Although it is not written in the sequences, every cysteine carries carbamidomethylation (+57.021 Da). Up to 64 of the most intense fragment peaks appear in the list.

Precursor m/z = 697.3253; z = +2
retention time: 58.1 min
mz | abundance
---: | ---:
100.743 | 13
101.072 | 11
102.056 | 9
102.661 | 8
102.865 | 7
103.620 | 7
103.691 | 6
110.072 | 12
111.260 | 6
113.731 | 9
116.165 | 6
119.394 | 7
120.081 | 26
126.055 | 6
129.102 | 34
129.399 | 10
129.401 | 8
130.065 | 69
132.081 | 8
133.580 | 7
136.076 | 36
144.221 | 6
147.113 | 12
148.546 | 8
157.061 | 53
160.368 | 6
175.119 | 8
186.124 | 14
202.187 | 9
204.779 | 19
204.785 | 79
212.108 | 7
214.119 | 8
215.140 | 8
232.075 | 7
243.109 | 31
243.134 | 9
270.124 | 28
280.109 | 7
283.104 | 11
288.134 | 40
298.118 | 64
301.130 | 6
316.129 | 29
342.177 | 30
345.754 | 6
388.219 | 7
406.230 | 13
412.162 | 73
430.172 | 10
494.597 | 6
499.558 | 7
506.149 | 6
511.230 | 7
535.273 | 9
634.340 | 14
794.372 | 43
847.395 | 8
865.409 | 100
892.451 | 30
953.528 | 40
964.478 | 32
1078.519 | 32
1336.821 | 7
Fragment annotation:
m/z 147.113: y1
m/z 406.230: y4
m/z 535.273: y5
m/z 634.340: y6
m/z 794.372: y7
m/z 865.409: y8
m/z 964.478: y9
m/z 1078.519: y10
m/z 316.129: b2
m/z 430.172: b3
m/z 129.102: y1-H2O
m/z 388.219: y4-H2O
m/z 847.395: y8-H2O
m/z 298.118: b2-H2O
m/z 412.162: b3-H2O
m/z 511.230: b4-H2O
m/z 102.056: a1
m/z 288.134: a2
m/z 186.124: int(NV-CO)
m/z 214.119: int(NV)
m/z 232.075: int(AC)
m/z 301.130: int(WN)
Top candidate: EWNVACVETSAK
Est. probability: 99%
Competing matches: none in contention
Molecular formula: C59H92N16O21S | Theoretical neutral mass: 1392.6344 Da | Backbone bonds with an ion: 8 of 11 | Stretches of unproven order: E1-W2, T9-A11

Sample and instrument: Proteins were cut into peptides with trypsin. The spectra were recorded on Q Exactive.